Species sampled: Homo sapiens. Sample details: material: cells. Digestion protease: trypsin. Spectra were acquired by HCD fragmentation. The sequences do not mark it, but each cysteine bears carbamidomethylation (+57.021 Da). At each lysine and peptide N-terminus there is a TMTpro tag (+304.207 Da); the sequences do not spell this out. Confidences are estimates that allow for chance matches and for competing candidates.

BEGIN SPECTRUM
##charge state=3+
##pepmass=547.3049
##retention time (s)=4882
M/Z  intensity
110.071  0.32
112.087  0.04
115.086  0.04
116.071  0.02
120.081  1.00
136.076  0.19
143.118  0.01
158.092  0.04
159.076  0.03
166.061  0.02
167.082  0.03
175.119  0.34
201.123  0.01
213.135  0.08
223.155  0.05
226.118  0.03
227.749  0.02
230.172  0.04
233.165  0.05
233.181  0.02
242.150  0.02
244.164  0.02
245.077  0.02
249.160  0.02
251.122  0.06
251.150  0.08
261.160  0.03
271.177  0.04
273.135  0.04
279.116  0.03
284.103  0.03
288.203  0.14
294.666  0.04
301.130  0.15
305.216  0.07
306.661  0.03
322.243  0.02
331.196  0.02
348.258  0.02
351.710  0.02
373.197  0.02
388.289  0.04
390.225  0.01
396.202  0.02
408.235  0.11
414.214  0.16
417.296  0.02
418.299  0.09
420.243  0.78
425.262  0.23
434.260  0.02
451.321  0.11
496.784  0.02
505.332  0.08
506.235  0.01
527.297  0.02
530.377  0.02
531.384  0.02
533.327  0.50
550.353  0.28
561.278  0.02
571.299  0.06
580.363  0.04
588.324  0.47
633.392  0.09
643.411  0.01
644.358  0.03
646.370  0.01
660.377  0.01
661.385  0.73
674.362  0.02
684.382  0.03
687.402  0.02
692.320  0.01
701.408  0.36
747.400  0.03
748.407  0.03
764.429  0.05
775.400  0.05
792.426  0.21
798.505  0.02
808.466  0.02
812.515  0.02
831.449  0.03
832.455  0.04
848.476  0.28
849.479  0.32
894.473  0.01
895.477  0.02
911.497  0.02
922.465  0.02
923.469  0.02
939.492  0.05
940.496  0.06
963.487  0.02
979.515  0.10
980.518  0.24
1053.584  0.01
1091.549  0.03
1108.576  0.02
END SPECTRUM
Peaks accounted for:
| m/z | ion |
|---|---|
| 175.119 | y_1 |
| 288.203 | y_2 |
| 425.262 | y_3 |
| 213.135 | y_3++ |
| 588.324 | y_4 |
| 294.666 | y_4++ |
| 701.408 | y_5 |
| 848.476 | y_6 |
| 979.515 | y_7 |
| 420.243 | b_1 |
| 533.327 | b_2 |
| 661.385 | b_3 |
| 792.426 | b_4 |
| 939.492 | b_5 |
| 158.092 | y_1-NH3 |
| 271.177 | y_2-NH3 |
| 408.235 | y_3-NH3 |
| 571.299 | y_4-NH3 |
| 684.382 | y_5-NH3 |
| 831.449 | y_6-NH3 |
| 644.358 | b_3-NH3 |
| 775.400 | b_4-NH3 |
| 922.465 | b_5-NH3 |
| 505.332 | a_2 |
| 633.392 | a_3 |
| 764.429 | a_4 |
| 911.497 | a_5 |
| 223.155 | int HL-CO |
| 233.165 | int FL-CO |
| 242.150 | int LQ |
| 251.122 | int MF-CO |
| 251.150 | int HL |
| 261.160 | int FL |
| 273.135 | int YH-CO |
| 279.116 | int MF |
| 301.130 | int YH |
| 414.214 | int LYH |
| 527.297 | int LYHL |
| 561.278 | int FLYH |
| 110.071 | H immonium |
| 112.087 | R-NH3 immonium |
| 120.081 | F immonium |
| 136.076 | Y immonium |
| 305.216 | cleaved tag |
Best match: DLQMFLYHLR
Reliability: 0.99
Also possible: -
Molecular formula: C70[13C]7H119N17[15N]2O18S
Monoisotopic mass: 1638.8877 Da
Precursor mass error: +3.2 ppm
Bonds covered: 9 of 9
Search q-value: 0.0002
Protein: Solute carrier family 12 member 7 (SLC12A7, Q9Y666)
Location: 894-903
Protein's organism: Homo sapiens